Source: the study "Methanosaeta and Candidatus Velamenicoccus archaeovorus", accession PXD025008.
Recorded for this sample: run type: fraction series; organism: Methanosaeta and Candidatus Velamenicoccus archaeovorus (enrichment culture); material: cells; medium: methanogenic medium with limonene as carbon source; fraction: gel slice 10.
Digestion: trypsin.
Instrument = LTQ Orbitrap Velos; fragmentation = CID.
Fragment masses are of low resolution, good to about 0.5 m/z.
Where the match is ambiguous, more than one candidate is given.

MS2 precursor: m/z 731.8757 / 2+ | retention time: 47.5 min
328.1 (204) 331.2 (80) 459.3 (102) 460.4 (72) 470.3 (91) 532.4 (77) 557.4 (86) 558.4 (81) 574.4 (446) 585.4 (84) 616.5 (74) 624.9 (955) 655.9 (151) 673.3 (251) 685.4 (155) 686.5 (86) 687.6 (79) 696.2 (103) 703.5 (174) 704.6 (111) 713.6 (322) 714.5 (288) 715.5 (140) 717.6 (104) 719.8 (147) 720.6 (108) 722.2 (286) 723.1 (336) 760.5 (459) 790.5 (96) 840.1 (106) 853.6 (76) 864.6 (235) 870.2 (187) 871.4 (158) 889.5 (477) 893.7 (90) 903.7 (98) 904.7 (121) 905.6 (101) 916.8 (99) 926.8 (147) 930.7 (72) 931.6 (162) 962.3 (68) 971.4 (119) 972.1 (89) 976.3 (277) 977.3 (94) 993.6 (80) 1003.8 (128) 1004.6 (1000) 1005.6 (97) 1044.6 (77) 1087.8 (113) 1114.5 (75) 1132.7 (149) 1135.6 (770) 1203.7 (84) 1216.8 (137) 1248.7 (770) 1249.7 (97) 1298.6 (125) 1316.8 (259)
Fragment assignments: 331.2 (y3 +AIK); 460.4 (y4 +E); 673.3 (y6 +VN); 760.5 (y7 +S); 889.5 (y8 +E); 1004.6 (y9 +D); 1135.6 (y10 +M); 1248.7 (y11 +L); 624.9 (y11 2+); 459.3 (b4); 703.5 (b6 +DE); 790.5 (b7 +S); 1132.7 (b10 +VNE); 1203.7 (b11 +A); 1316.8 (b12 +I); 685.4 (b6-H2O); 1114.5 (b10-H2O); 557.4 (y5-NH3 or b5-NH3); 574.4 (y5 or b5); 723.1 (parent-H2O 2+); 686.5 (b6-H2O 13C); 1005.6 (y9 13C); 1249.7 (y11 13C)
Best candidate: TILMDESVNEAIK
Match confidence: confident
Mods: none
Calculated mass: 1461.7385 Da
Precursor mass error: -1.1 ppm
Intensity explained: 57%
Neutral mass: 1461.737 Da